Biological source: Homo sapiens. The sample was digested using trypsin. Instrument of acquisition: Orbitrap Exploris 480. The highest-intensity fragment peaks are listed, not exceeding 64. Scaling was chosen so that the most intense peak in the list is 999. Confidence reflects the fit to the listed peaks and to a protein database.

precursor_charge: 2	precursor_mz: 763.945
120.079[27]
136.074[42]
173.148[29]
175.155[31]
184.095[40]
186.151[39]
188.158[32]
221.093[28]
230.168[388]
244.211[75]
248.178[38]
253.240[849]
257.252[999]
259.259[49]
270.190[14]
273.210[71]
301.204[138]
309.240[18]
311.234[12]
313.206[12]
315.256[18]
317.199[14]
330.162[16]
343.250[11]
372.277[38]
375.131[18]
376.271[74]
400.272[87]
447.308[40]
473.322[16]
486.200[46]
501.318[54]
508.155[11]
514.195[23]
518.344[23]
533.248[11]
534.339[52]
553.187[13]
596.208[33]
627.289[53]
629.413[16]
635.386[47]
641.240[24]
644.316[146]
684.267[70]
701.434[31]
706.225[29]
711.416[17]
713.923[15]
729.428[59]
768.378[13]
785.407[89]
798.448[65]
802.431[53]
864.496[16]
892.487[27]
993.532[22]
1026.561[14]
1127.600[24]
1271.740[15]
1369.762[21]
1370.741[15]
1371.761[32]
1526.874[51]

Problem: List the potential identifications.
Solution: [TMT6plex]-AVTK[Succinyl]YTSAK[TMT6plex]
Match confidence: strong, 90%

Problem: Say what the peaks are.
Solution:
ion	m/z
immonium Y	136.07
intact tag	230.17
a1	273.21
b1	301.20
a2	372.28
y1	376.27
b2	400.27
y2	447.31
a3	473.32
b3	501.32
y3	534.34
y4	635.39
a4	701.43
b4-H2O	711.42
b4	729.43
y5	798.45
a5	864.50
b5	892.49
b6	993.53
y6	1026.56
y7	1127.60
p	1526.87

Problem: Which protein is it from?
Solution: Histone H2B type 1-J (H2BC11, P06899), residues 118 to 126 (not unique: other genes encoding it, 2).